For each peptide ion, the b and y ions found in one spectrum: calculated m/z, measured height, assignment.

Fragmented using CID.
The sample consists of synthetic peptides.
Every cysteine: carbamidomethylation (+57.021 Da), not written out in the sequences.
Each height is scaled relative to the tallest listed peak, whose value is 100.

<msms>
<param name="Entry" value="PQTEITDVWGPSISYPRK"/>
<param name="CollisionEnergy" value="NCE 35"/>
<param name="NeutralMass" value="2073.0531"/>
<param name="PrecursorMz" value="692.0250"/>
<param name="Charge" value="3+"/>
<mass_to_charge>226.12 327.17 382.23 400.27 425.74 456.21 474.27 502.78 563.33 569.29 595.82 645.35 650.36 670.34 702.87 753.39 763.45 785.37 809.93 850.48 874.45 884.44 924.98 947.53 964.48 989.01 1004.55 1070.52 1127.54 1190.63</mass_to_charge>
<abundance>6 3 2 7 3 5 14 20 8 5 12 20 18 9 2 16 5 10 17 4 20 9 100 14 3 8 13 6 3 2</abundance>
<annotation>"b2" "b3" "y6^2" "y3" "y7^2" "b4" "y8^2" "y9^2" "y4" "b5" "y10^2" "y11^2" "y5" "b6" "y12^2" "y13^2" "y6" "b7" "y14^2" "y7" "y15^2" "b8" "y16^2" "y8" "b17^2" "y17^2" "y9" "b9" "b10" "y10"</annotation>
</msms>

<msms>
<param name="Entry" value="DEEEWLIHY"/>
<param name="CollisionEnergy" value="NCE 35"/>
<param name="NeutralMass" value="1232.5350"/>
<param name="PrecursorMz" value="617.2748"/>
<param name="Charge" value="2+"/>
<mass_to_charge>182.08 245.08 273.16 319.14 366.20 374.12 432.22 495.24 503.16 526.74 545.31 559.76 689.24 731.39 802.33 860.43 915.41 989.47 1052.47</mass_to_charge>
<abundance>14 37 4 76 8 23 67 12 64 100 84 13 39 70 44 45 74 47 46</abundance>
<annotation>"y1" "b2" "y4^2" "y2" "y5^2" "b3" "y3" "y7^2" "b4" "b8^2" "y4" "y8^2" "b5" "y5" "b6" "y6" "b7" "y7" "b8"</annotation>
</msms>

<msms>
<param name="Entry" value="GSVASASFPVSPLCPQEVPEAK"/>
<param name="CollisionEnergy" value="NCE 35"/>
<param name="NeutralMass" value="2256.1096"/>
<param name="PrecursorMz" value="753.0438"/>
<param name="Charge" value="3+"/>
<mass_to_charge>218.15 244.13 272.16 315.17 400.71 402.20 444.25 449.24 473.24 529.25 543.31 560.27 585.79 634.32 672.36 677.84 707.34 727.37 775.90 800.41 804.39 849.43 892.95 897.47 903.46 928.47 971.98 990.49 1007.50 1057.04 1057.50 1087.54 1170.58 1200.63 1267.64 1360.66</mass_to_charge>
<abundance>2 3 1 6 4 3 29 55 5 37 14 3 3 60 31 38 21 2 85 12 2 27 60 100 9 33 59 22 31 4 19 2 3 15 4 25</abundance>
<annotation>"y2" "b3" "y5^2" "b4" "y7^2" "b5" "y4" "y8^2" "b6" "y9^2" "y5" "b7" "y10^2" "y11^2" "y6" "y12^2" "b8" "y13^2" "y14^2" "y7" "b9" "y15^2" "y16^2" "y8" "b10" "y17^2" "y18^2" "b11" "y19^2" "y20^2" "y9" "b12" "y10" "b13" "y11" "b14"</annotation>
</msms>

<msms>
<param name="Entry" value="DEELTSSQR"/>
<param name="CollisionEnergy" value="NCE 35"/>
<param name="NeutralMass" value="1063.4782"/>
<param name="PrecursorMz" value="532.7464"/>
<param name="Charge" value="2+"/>
<mass_to_charge>175.12 245.08 289.65 303.18 346.19 374.12 390.21 410.71 475.23 477.24 487.20 578.29 588.25 675.28 691.37 762.32 820.42 890.37</mass_to_charge>
<abundance>11 23 2 7 6 29 25 7 13 68 51 100 21 8 47 8 36 6</abundance>
<annotation>"y1" "b2" "y5^2" "y2" "y6^2" "b3" "y3" "y7^2" "y8^2" "y4" "b4" "y5" "b5" "b6" "y6" "b7" "y7" "b8"</annotation>
</msms>

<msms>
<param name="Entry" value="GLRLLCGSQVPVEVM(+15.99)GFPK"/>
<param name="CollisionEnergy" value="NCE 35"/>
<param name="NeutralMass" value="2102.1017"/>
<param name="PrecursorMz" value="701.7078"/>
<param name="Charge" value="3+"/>
<mass_to_charge>244.17 391.23 429.24 448.26 493.27 510.27 542.80 553.38 559.80 591.33 595.29 623.83 640.86 667.34 694.36 695.86 713.41 754.92 770.43 775.87 823.40 828.43 832.41 856.94 857.47 888.95 922.47 930.48 979.01 985.52 1019.52 1084.59 1118.59</mass_to_charge>
<abundance>3 2 1 3 15 87 100 2 10 5 3 1 6 2 5 3 2 3 2 3 7 6 2 4 4 1 8 36 2 9 96 37 4</abundance>
<annotation>"y2" "y3" "b8^2" "y4" "b9^2" "y9^2" "b10^2" "b5" "y10^2" "b11^2" "y5" "y11^2" "b12^2" "y12^2" "y6" "y13^2" "b6" "b14^2" "b7" "y14^2" "y7" "b15^2" "y15^2" "b16^2" "b8" "y16^2" "y8" "b17^2" "b18^2" "b9" "y9" "b10" "y10"</annotation>
</msms>

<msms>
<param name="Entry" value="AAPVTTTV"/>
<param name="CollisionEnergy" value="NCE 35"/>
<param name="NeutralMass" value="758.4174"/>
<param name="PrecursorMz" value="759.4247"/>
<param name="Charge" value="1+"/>
<mass_to_charge>339.20 421.23 440.25 541.30 617.35 642.35 688.39</mass_to_charge>
<abundance>4 7 10 22 100 34 2</abundance>
<annotation>"b4" "y4" "b5" "b6" "y6" "b7" "y7"</annotation>
</msms>

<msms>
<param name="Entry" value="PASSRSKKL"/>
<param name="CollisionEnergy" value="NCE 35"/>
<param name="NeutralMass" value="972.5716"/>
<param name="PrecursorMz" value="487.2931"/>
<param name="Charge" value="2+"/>
<mass_to_charge>169.10 256.13 260.20 357.70 388.29 403.25 421.75 438.77 475.32 499.26 714.39 718.46 805.49 876.53</mass_to_charge>
<abundance>6 1 15 6 1 13 100 7 4 3 50 3 16 3</abundance>
<annotation>"b2" "b3" "y2" "b7^2" "y3" "y7^2" "b8^2" "y8^2" "y4" "b5" "b7" "y6" "y7" "y8"</annotation>
</msms>